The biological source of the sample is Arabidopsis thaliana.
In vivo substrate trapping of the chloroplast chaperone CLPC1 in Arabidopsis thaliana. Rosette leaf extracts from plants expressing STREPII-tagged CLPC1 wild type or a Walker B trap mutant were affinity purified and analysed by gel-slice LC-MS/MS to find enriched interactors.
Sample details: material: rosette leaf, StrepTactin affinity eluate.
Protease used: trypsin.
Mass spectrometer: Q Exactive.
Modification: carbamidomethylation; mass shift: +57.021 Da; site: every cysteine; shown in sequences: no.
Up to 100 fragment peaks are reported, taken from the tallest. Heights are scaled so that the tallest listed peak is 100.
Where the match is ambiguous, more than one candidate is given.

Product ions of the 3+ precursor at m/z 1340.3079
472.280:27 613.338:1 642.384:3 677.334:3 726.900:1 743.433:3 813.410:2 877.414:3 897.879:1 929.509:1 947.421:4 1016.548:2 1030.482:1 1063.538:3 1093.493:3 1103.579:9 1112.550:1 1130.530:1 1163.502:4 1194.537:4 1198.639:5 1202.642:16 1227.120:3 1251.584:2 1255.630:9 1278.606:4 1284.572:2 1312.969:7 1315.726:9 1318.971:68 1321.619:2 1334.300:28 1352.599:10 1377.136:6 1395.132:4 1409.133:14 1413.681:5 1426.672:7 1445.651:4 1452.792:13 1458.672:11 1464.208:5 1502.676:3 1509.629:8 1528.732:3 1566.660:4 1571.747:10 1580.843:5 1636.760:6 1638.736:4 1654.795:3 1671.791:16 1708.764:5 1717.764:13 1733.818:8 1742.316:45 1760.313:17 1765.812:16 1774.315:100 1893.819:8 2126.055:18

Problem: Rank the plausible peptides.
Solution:
#1 GKEM[Oxidation]SKAESETGEEGPMVTESDIQHIVSSWTGIPVEK - 0.99

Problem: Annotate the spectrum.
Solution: 472.28 (y4), 642.38 (y6), 677.33 (b6), 726.90 (y13++), 743.43 (y7), 813.41 (b8-CH4SO), 877.41 (b8), 897.88 (b17++), 929.51 (y8), 947.42 (b18++), 1016.55 (y9), 1063.54 (y19++), 1093.49 (b10), 1103.58 (y10), 1130.53 (b11-CH4SO), 1163.50 (b22++), 1194.54 (b11), 1202.64 (y11), 1227.12 (y22++), 1255.63 (y23++), 1315.73 (y12), 1318.97 (precursor-CH4SO+++), 1334.30 (precursor-H2O+++), 1352.60 (b25++), 1409.13 (b26++), 1452.79 (y13), 1458.67 (b27++), 1509.63 (b14), 1566.66 (b15), 1571.75 (y29++), 1580.84 (y14), 1638.74 (b30++), 1671.79 (y31++), 1708.76 (b32-H2O++), 1717.76 (b32++), 1765.81 (b33-NH3++), 1774.32 (b33++), 1893.82 (b18), 2126.06 (y19)

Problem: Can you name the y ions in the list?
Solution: y4, y6, y7, y8, y9, y10, y11, y12, y13, y14, y19, y22, y23, y29 and y31.